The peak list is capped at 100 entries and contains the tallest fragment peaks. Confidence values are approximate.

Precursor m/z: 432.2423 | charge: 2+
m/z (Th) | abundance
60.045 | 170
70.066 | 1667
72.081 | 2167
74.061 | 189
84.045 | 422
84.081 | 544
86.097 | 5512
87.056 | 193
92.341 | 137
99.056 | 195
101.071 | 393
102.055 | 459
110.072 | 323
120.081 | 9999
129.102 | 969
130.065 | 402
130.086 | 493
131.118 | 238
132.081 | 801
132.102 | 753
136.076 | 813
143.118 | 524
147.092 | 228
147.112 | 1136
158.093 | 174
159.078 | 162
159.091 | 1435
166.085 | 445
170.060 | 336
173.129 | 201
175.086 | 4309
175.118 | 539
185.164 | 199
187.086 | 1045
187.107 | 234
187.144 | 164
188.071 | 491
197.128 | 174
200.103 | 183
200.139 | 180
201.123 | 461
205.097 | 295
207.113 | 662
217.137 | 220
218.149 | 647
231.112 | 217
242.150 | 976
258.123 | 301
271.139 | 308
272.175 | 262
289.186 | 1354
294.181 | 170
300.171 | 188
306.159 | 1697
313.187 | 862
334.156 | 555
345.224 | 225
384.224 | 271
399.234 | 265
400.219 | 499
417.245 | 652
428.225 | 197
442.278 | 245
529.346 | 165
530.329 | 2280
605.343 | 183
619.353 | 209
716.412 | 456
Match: FWLQAAK, high, 99%
Chemical formula: C43H62N10O9 | Calculated monoisotopic mass: 862.4701 Da | Precursor mass error: -0.1 ppm | Intensity explained: 62% | Bond coverage: 6 of 6 | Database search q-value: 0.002 | Protein match: Myomesin-1 (myom1b, A0A8M6Z7G3) | Position in protein: 1059-1065 | Taxon: Danio rerio | Measured neutral mass: 862.470 Da
Marked peaks: 147.11 is y1+; 218.15 is y2+; 289.19 is y3+; 417.25 is y4+; 530.33 is y5+; 716.41 is y6+; 334.16 is b2+; 129.10 is y1-H2O+; 130.09 is y1-NH3+; 200.14 is y2-H2O+; 201.12 is y2-NH3+; 399.23 is y4-H2O+; 400.22 is y4-NH3+; 306.16 is a2+; 200.10 is int. QA; 242.15 is int. LQ; 271.14 is int. QAA; 272.18 is int. WL-CO; 300.17 is int. WL; 313.19 is int. LQA; 384.22 is int. LQAA; 428.23 is int. WLQ; 84.05 is imm. Q-NH3; 84.08 is imm. K-NH3; 86.10 is imm. L/I; 101.07 is imm. Q; 120.08 is imm. F; 159.09 is imm. W

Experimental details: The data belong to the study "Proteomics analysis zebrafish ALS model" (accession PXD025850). The sample was prepared from Danio rerio. Sample conditions: material: whole larvae; time: 6 days post fertilization. Proteins were cut into peptides with trypsin. Source instrument: Q Exactive.